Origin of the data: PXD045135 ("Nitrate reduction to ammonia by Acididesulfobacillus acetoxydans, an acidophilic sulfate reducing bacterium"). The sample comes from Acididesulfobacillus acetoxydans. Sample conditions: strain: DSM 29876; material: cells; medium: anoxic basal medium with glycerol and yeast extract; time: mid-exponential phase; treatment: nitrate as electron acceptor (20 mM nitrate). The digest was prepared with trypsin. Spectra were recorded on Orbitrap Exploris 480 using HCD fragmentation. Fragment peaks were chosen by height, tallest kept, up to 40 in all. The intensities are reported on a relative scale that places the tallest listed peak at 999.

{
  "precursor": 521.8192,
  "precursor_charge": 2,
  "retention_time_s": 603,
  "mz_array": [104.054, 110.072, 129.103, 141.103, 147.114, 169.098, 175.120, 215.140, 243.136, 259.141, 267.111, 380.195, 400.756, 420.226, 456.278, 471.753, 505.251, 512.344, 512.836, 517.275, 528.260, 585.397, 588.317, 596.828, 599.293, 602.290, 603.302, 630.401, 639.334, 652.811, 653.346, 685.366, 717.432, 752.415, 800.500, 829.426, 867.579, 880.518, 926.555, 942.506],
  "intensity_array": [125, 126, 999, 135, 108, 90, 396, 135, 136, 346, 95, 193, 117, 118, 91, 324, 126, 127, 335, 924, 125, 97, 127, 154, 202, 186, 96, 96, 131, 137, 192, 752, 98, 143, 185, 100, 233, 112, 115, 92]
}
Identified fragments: y_1 +K 147.114, y_6 630.401, y_8 +AV 800.500, y_8++ 400.756, b_2 +LE 243.136, y_1-H2O 129.103, a_2 215.140
Shortlist:
1. LEAVKNALGK | very likely, 90%
Calculated monoisotopic mass: 1041.6182 Da
Share of listed intensity explained: 21%
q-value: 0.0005
Organism: Acididesulfobacillus acetoxydans
Another precursor seems to contribute: MKLHELKPAPGSTR [z=3] - y_1 175.120, y_4 420.226, y_5 517.275, y_6 588.317, b_5 639.334, y_7 685.366, b_6 752.415, b_7 880.518